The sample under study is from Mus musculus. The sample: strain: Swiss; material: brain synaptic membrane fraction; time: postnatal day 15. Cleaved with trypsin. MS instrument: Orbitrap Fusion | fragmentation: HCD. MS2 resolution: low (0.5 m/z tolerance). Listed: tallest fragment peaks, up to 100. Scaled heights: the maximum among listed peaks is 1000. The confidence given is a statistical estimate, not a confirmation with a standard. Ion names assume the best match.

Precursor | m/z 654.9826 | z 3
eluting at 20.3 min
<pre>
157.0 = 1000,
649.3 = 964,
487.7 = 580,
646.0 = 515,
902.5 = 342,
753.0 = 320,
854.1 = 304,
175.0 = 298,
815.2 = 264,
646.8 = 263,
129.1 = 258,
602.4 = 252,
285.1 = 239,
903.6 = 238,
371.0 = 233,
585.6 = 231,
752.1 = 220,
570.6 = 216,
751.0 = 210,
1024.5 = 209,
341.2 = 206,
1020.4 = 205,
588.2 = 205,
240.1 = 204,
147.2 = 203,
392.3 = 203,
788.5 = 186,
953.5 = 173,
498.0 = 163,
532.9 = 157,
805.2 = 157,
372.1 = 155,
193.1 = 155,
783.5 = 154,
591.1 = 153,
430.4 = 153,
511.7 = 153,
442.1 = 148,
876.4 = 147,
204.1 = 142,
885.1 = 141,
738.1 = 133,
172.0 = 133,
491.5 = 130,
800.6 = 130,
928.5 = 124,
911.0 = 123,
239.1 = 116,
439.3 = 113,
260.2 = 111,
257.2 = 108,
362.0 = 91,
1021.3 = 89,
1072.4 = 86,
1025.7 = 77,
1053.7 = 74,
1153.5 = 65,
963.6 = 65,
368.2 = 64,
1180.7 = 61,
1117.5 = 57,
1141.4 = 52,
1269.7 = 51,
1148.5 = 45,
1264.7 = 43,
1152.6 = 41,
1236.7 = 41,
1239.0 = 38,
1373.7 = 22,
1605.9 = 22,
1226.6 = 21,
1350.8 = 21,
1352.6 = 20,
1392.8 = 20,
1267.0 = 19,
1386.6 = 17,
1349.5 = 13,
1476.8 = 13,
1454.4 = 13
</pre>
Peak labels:
y1 +K	147.2
y2 +G	204.1
y3 +H	341.2
y7	805.2
y8 +A	876.4
y9 +S	963.6
y10 +G	1020.4
y11 +K	1148.5
y14^2+ +LQD	753.0
y15^2+ +A	788.5
y16^2+ +M	854.1
b2 +QQ	257.2
b7	815.2
b13	1392.8
y13-H2O	1373.7
b2-H2O	239.1
b2-NH3	240.1
y1-H2O or b2^2+	129.1
parent-H2O^3+	649.3
y10 13C	1021.3
Top candidate: QQMALQDKGSAFSTEHGK
Estimated confidence: 0.99
Theoretical neutral mass: 1961.9265 Da; Error: -0.3 ppm; Cleavages seen: 12 of 17; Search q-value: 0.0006; Measured neutral mass: 1961.926 Da; Residues the ladder does not order: L5-D7, F12-S13, T14-E15